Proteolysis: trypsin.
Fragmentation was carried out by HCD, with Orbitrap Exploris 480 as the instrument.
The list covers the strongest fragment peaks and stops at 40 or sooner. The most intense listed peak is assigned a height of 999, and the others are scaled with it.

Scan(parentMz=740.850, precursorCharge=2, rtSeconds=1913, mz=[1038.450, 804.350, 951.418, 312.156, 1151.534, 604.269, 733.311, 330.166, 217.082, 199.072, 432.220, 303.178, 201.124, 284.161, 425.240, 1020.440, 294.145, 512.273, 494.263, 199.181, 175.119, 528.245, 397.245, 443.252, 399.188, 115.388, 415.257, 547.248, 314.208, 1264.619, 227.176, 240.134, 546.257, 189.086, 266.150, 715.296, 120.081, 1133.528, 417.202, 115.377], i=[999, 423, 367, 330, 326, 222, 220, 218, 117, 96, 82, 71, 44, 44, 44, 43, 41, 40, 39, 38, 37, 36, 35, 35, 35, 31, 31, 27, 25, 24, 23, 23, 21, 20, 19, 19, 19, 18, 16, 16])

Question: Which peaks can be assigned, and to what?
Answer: [(120.081, "imm. F"), (175.119, "y1"), (189.086, "a2"), (199.072, "b2-H2O"), (199.181, "II-CO internal"), (201.124, "SI internal"), (217.082, "b2"), (227.176, "II internal"), (303.178, "y2"), (312.156, "b3-H2O"), (314.208, "SII internal"), (330.166, "b3"), (415.257, "a4"), (425.240, "b4-H2O"), (432.220, "y3"), (443.252, "b4"), (512.273, "b5-H2O"), (547.248, "y4"), (604.269, "y5"), (715.296, "y6-H2O"), (733.311, "y6"), (804.350, "y7"), (951.418, "y8"), (1020.440, "y9-H2O"), (1038.450, "y9"), (1133.528, "y10-H2O"), (1151.534, "y10"), (1264.619, "y11")]

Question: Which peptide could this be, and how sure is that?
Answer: {"ESIISFAEGDEQR": 0.99}

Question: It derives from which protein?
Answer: Butyryl-CoA dehydrogenase (Celly_2543, F0RIL6, Cellulophaga lytica), residues 553 to 565.

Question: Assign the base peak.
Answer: m/z 1038.450 is identified as y9, representing the last 9 residues (SFAEGDEQR), charge 1+.

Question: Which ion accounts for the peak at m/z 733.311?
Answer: mz=733.311; ion=y6; description=the last 6 residues (EGDEQR), charge 1+